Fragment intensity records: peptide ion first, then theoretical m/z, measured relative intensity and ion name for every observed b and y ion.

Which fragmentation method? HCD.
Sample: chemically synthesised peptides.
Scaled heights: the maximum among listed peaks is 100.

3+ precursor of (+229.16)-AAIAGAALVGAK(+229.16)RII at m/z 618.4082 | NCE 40
[132.1019, 6%][y1] [245.1860, 4%][y2] [301.2073, 62%][b1] [372.2444, 74%][b2]
[401.2871, 10%][y3] [415.2947, 4%][y5^2] [443.8054, 11%][y6^2] [485.3285, 54%][b3]
[493.3396, 14%][y7^2] [549.8817, 10%][y8^2] [556.3656, 31%][b4] [585.4002, 12%][y9^2]
[613.3871, 67%][b5] [620.9188, 3%][y10^2] [649.4295, 24%][y11^2] [684.4242, 71%][b6]
[684.9481, 44%][y12^2] [726.9688, 8%][b12^2] [741.4901, 29%][y13^2] [755.4613, 100%][b7]
[758.5450, 4%][y4] [777.0087, 36%][y14^2] [829.5821, 8%][y5] [868.5453, 31%][b8]
[886.6036, 47%][y6] [967.6138, 7%][b9] [985.6720, 26%][y7] [1098.7560, 10%][y8]
[1169.7931, 8%][y9] [1240.8302, 4%][y10] [1297.8517, 14%][y11] [1368.8888, 12%][y12]

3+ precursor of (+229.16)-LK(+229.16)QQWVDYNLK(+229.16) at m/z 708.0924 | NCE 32
[343.2543, 6%][b1] [350.7597, 8%][b2^2] [376.2757, 27%][y1] [414.7890, 12%][b3^2]
[478.8183, 47%][b4^2] [489.3598, 17%][y2] [571.8580, 63%][b5^2] [603.4027, 22%][y3]
[621.3922, 52%][b6^2] [678.9056, 100%][b7^2] [700.5121, 2%][b2] [760.4373, 16%][b8^2]
[766.4661, 44%][y4] [817.4587, 22%][b9^2] [828.5707, 2%][b3] [874.0008, 10%][b10^2]
[881.4930, 43%][y5] [890.5115, 9%][y10^2] [956.6293, 5%][b4] [980.5614, 20%][y6]
[1142.7086, 2%][b5] [1166.6407, 10%][y7] [1241.7771, 2%][b6] [1294.6993, 2%][y8]
[1356.8040, 3%][b7] [1422.7579, 2%][y9]

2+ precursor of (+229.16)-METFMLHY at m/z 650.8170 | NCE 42
[319.1401, 22%][y2] [361.2107, 10%][b1] [432.2242, 1%][y3] [490.2533, 24%][b2]
[591.3010, 63%][b3] [738.3694, 100%][b4] [869.4099, 49%][b5] [982.4940, 6%][b6]

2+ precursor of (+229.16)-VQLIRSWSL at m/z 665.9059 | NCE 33
[132.1019, 8%][y1] [219.1339, 42%][y2] [329.2386, 100%][b1] [405.2133, 6%][y3]
[420.2869, 73%][b5^2] [457.2972, 37%][b2] [463.8029, 29%][b6^2] [492.2453, 1%][y4]
[556.8425, 42%][b7^2] [570.3813, 40%][b3] [600.3585, 74%][b8^2] [648.3464, 15%][y5]
[683.4653, 36%][b4] [761.4304, 13%][y6] [839.5665, 2%][b5] [874.5145, 16%][y7]
[1002.5731, 49%][y8] [1112.6777, 2%][b7]

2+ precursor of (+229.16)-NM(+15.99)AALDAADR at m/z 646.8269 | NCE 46
[175.1190, 100%][y1] [274.1272, 2%][y5^2] [290.1459, 6%][y2] [344.2131, 29%][b1]
[361.1830, 5%][y3] [432.2201, 90%][y4] [491.2485, 6%][b2] [547.2471, 6%][y5]
[562.2856, 6%][b3] [633.3228, 7%][b4] [660.3311, 4%][y6] [731.3682, 8%][y7]
[802.4053, 15%][y8] [861.4338, 3%][b6]

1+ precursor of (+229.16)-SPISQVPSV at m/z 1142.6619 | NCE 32
[302.1711, 7%][y3] [317.2022, 20%][b1] [401.2395, 2%][y4] [414.2550, 1%][b2]
[527.3391, 18%][b3] [614.3711, 20%][b4] [742.4297, 100%][b5] [826.4669, 3%][y8]
[841.4981, 84%][b6] [1025.5829, 2%][b8]

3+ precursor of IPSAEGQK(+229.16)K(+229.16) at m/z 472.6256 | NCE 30
[211.1441, 5%][b2] [298.1761, 1%][b3] [367.2704, 4%][y2^2] [376.2757, 10%][y1]
[431.2997, 4%][y3^2] [459.8105, 31%][y4^2] [524.3318, 22%][y5^2] [559.8503, 40%][y6^2]
[603.3663, 100%][y7^2] [651.8927, 42%][y8^2]